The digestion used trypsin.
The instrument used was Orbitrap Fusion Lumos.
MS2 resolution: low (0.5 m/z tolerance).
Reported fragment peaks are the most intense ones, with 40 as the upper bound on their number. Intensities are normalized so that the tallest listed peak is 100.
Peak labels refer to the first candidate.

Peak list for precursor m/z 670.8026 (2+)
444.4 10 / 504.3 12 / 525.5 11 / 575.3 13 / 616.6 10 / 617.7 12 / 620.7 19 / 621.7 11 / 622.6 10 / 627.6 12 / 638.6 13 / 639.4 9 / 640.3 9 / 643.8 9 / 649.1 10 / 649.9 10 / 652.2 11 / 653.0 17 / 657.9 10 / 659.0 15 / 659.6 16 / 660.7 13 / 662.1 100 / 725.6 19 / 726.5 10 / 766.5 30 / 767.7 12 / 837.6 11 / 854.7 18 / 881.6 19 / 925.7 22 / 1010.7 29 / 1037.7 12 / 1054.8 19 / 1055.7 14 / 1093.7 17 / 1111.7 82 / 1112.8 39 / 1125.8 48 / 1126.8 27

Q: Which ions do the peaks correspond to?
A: {"y4": 504.3, "y6": 766.5, "y7": 881.6, "y8": 1010.7, "y9": 1111.7, "y10++": 620.7, "b5": 575.3, "b7": 837.6, "b9": 1037.7, "precursor-H2O++": 662.1, "y9 M+1": 1112.8}

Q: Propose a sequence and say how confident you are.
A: TKTEDFDAEER, probability 99%

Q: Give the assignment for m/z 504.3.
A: The peak at m/z 504.3 comes from y4, that is, the last 4 residues (AEER), charge 1+.